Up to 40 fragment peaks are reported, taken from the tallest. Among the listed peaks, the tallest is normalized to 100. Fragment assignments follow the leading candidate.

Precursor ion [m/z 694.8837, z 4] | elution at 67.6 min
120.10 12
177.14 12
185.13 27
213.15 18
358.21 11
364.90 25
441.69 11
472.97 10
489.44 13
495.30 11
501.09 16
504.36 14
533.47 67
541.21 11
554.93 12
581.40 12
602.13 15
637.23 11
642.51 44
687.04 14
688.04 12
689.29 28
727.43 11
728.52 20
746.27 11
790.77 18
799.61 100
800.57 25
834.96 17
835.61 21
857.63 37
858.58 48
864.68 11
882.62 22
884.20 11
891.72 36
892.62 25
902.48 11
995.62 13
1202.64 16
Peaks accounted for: 602.13 y11++ | 687.04 y13++ | 799.61 y15++ | 533.47 y15+++ | 834.96 y16++ | 891.72 y17++ | 213.15 b2 | 995.62 b10 | 554.93 b11++ | 185.13 a2 | 501.09 y14+++ or y4 | 1202.64 y11 or b24++
ID: LVADTGPDLILAPQAVGGHVDHVQVVR
Match confidence: 90%
Also possible: none close
Intensity explained: 41%
Cleavages seen: 6 of 26
Neutral mass: 2775.506 Da
Stretches of unproven order: L1-V2, A3-I10, P13-Q14, A15-V16, G17-R27

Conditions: Species sampled: Methylorubrum extorquens PA1. Sample details: strain: PA1; material: bacterial cells. The digestion used trypsin. How were the spectra acquired? On Orbitrap Fusion, using HCD. Fragment tolerance: 0.5 m/z.